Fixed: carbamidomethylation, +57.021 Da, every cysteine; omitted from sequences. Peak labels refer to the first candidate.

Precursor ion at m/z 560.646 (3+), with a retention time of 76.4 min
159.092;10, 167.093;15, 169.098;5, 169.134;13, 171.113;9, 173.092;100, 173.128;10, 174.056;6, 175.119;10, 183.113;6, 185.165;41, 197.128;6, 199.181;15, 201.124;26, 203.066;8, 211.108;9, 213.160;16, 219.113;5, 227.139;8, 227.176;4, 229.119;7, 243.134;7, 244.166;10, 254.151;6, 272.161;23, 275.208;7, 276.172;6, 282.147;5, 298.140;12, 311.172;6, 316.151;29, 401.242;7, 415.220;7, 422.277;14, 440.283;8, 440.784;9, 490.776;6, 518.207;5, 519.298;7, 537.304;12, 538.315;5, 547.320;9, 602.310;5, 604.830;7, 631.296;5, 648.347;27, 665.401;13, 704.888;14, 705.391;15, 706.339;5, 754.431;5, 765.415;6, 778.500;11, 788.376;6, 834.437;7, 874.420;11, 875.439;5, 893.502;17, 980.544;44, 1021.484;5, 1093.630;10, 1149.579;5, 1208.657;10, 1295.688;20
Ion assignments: {"y2 +KK": 275.21, "y3 +F": 422.28, "y4 +D": 537.30, "y5 +K": 665.40, "y7 +DI": 893.50, "y8 +S": 980.54, "y8++": 490.78, "y9 +I": 1093.63, "y9++": 547.32, "y10 +D": 1208.66, "y10++": 604.83, "y11 +S": 1295.69, "y11++": 648.35, "y12++ +L": 704.89, "y13++ +V": 754.43, "b2 +TA": 173.09, "b3 +V": 272.16, "y4-H2O": 519.30, "y9-H2O++": 538.32, "b3-H2O": 254.15, "a3": 244.17, "internal AV": 171.11, "internal LS-CO": 173.13, "internal LS-H2O": 183.11, "internal VL-CO": 185.17, "internal LS": 201.12, "internal SD": 203.07, "internal VL": 213.16, "internal DI": 229.12, "internal FK": 276.17, "internal LSD-H2O": 298.14, "internal LSD": 316.15, "internal VLSD": 415.22, "y12++ iso1": 705.39}
Potential peptides: {"TAVLSDISDIKDFKK": "99%"}
Modified residues: none | Formula: C75H126N18O25 | Monoisotopic mass: 1678.9142 Da | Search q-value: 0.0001

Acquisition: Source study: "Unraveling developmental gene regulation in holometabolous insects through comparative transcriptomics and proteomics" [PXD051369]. Sample organism: Bombyx mori. Conditions of this sample: material: whole animal; time: egg, freshly laid (white); stage: egg. Protease used: trypsin. Instrument used: Orbitrap Exploris 480. Fragmentation used: HCD.